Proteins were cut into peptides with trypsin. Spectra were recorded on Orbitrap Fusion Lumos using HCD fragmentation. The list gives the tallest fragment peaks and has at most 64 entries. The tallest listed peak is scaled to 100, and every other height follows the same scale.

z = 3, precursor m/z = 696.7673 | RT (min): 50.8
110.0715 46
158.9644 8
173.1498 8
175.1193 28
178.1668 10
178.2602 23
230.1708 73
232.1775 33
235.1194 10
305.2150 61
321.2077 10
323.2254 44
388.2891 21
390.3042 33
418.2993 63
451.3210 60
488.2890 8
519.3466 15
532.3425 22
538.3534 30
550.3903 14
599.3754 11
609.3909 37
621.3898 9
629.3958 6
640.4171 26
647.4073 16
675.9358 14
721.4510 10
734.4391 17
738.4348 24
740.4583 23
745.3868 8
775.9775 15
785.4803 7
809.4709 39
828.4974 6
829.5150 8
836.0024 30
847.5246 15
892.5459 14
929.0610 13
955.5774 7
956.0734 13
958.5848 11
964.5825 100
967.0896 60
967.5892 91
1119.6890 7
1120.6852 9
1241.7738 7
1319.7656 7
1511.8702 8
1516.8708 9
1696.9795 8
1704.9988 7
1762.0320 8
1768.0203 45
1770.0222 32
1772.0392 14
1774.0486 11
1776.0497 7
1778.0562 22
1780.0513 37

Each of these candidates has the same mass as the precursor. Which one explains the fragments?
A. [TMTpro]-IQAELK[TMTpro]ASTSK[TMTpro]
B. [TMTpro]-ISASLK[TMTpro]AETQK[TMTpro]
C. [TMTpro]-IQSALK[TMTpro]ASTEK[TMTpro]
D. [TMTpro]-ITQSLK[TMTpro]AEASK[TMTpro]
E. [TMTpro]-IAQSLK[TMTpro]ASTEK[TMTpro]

Best fit: D
Ion types: b and y; matched: 5 for A, 5 for B, 3 for C, 19 for D and 3 for E.

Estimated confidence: almost certain, 99%
Assignments: 305.2150 is tag ion | 390.3042 is a1+ | 418.2993 is b1+ | 451.3210 is y1+ | 519.3466 is b2+ | 538.3534 is y2+ | 609.3909 is y3+ | 621.3898 is y6++ | 629.3958 is b3-H2O+ | 640.4171 is b6++ | 647.4073 is b3+ | 675.9358 is b7++ | 721.4510 is y8++ | 734.4391 is b4+ | 738.4348 is y4+ | 740.4583 is b8++ | 775.9775 is b9++ | 785.4803 is y9++ | 809.4709 is y5+ | 829.5150 is b5-H2O+ | 836.0024 is y10++ | 847.5246 is b5+ | 1241.7738 is y6+